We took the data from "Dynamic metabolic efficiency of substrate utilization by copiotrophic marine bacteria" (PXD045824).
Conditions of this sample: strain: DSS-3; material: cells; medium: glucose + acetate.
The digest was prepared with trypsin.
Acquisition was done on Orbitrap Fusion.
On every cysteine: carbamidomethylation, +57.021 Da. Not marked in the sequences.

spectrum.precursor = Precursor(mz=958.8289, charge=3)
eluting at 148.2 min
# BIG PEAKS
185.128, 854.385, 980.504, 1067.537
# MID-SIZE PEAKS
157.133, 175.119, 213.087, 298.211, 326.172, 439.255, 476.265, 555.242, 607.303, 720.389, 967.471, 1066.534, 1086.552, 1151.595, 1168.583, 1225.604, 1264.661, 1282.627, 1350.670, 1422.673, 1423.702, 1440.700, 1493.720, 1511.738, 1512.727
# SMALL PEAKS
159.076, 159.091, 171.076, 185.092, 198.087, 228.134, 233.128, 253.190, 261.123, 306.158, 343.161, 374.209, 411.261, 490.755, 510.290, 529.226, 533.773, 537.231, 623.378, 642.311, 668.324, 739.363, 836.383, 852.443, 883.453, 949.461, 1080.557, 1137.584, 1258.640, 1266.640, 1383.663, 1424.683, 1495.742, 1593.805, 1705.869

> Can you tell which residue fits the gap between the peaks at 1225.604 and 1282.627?
The spacing of 57.023 matches glycine (G), whose residue mass is 57.021.

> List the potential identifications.
ALLPDLGGDLADLVAGTGGTSPYLMGLMR - confident, 99%

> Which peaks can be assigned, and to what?
980.504: y8, 185.128: b2, 1067.537: y9, 1282.627: y12, 1225.604: y11, 1151.595: b12, 1440.700: y14, 476.265: y4, 157.133: a2, 607.303: y5, 326.172: internal LPD, 1511.738: y15, 298.211: b3, 555.242: internal PDLGGD, 1493.720: y15-H2O, 175.119: y1, 1168.583: y10, 720.389: y6, 213.087: internal PD, 1422.673: y14-H2O, 439.255: internal LLPD, 623.378: b6, 306.158: y2, 1383.663: y13, 490.755: y8^2+, 261.123: internal PY, 883.453: y7, 852.443: b9, 233.128: internal PY-CO, 510.290: b5, 374.209: internal PYL, 159.076: internal GT, 343.161: internal DLGG, 228.134: internal LGG, 185.092: internal SP, 1705.869: y17-H2O